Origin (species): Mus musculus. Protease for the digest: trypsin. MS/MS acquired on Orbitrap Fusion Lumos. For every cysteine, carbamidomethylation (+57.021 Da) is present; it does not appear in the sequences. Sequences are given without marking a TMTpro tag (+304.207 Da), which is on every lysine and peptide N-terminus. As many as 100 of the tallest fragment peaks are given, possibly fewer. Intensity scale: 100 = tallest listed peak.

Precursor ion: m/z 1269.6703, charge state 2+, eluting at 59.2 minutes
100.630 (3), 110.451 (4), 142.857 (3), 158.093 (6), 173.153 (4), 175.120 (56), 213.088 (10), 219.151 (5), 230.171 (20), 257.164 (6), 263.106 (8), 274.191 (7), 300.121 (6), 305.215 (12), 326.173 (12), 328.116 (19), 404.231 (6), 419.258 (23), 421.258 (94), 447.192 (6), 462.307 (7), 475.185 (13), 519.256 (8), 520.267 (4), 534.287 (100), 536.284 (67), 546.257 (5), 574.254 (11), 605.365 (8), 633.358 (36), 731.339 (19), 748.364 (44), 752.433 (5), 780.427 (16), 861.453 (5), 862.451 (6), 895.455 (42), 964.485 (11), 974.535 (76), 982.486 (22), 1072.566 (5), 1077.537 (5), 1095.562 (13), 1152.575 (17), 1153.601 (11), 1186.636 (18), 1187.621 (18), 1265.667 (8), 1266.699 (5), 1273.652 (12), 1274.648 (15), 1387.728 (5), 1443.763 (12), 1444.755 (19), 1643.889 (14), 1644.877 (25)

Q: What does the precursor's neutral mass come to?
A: The m/z less the proton mass (1.00728), all multiplied by 2, is 2537.326 Da.

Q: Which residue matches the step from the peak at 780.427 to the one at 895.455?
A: The peaks are 115.028 apart, matching aspartate (D) with residue mass 115.027.

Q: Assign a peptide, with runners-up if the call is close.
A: NDVFDSLGISPDLLPDDFVR
Est. probability: 90%

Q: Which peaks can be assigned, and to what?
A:
y1-17	158.09
y1	175.12
internal-PD	213.09
y2-17	257.16
internal-FD	263.11
y2	274.19
internal-SPD	300.12
cleaved tag	305.22
internal-PDL	326.17
internal-PDD	328.12
y3-17	404.23
b1	419.26
y3	421.26
internal-PDDF	475.19
y4-17	519.26
b2	534.29
y4	536.28
internal-PDDFV	574.25
a3	605.37
b3	633.36
y6-17	731.34
y6	748.36
a4	752.43
b4	780.43
y7	861.45
b5	895.46
b6-18	964.49
y8	974.54
b6	982.49
b7	1095.56
b8	1152.58
y10	1186.64
b9	1265.67
y11	1273.65
y11 iso1	1274.65
y13	1443.76
y13 iso1	1444.76
y15	1643.89

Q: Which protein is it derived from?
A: SUMO-activating enzyme subunit 1 (Sae1, Q9R1T2), residues 278 to 297.

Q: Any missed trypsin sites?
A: Zero missed sites.

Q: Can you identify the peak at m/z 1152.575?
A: For m/z 1152.575, the assignment is b8: the first 8 residues (NDVFDSLG), charge 1+.